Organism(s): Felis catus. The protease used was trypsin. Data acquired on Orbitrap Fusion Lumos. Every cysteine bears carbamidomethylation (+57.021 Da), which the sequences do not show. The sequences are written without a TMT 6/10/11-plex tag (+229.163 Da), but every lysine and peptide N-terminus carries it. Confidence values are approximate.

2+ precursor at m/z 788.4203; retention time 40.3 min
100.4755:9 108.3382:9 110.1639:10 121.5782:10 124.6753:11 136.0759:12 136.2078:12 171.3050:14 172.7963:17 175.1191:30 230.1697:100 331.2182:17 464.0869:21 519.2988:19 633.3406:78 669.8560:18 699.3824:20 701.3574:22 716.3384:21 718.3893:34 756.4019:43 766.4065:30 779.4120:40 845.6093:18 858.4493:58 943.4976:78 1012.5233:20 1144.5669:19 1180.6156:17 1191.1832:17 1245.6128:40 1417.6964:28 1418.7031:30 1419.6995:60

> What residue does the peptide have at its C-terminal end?
That is arginine (R).

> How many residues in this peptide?
The peptide is 12 residues long.

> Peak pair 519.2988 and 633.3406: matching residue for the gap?
Between the peaks lies a gap of 114.0418, matching asparagine (N), for which the residue mass is 114.0429.

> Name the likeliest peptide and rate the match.
TTSNPQPGFLER (secure, 99%)

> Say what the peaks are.
y1 175.1191, whole tag 230.1697, b1 331.2182, b3 519.2988, b4 633.3406, y6-NH3 701.3574, y6 718.3893, precursor-H2O(2+) 779.4120, b6 858.4493, y8 943.4976, b8 1012.5233, y10 1144.5669, y11 1245.6128

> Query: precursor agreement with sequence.
The calculated m/z equals 788.4201; accordingly, the error equals +0.3 ppm.

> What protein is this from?
Transmembrane protein 43 (TMEM43, A0ABI7XBY5), residues 17 to 28.